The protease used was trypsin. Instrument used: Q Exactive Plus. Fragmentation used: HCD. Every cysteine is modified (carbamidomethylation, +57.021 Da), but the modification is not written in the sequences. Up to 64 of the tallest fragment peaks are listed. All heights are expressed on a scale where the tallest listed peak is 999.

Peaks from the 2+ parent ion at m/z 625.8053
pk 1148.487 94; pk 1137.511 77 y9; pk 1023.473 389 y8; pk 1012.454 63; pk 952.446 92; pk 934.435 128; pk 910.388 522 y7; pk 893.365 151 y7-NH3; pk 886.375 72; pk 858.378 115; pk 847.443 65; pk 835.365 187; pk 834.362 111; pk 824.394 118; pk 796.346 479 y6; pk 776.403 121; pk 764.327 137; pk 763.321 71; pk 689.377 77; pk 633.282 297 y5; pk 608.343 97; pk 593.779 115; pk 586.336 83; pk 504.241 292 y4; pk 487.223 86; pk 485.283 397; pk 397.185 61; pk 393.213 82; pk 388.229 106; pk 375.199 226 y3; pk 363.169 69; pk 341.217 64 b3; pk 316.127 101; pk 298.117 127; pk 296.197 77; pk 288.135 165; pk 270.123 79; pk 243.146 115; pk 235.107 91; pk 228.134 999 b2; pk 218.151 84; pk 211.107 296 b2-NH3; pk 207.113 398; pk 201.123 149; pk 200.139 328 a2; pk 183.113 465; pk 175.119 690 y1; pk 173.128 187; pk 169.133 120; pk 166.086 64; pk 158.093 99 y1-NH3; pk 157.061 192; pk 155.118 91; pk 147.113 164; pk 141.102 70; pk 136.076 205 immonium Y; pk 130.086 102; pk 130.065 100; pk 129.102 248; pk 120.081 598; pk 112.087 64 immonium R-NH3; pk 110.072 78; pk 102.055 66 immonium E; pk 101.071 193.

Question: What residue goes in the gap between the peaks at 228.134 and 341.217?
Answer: Gap: 113.083 | Match: leucine or isoleucine (L/I) | Residue mass: 113.084

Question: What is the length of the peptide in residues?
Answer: Residue count: 10.

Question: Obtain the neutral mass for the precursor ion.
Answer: Multiplying (m/z − 1.00728) by 2 gives a neutral mass of 1249.596 Da.

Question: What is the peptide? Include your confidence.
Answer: LNLNYEEAER
ID confidence: 0.99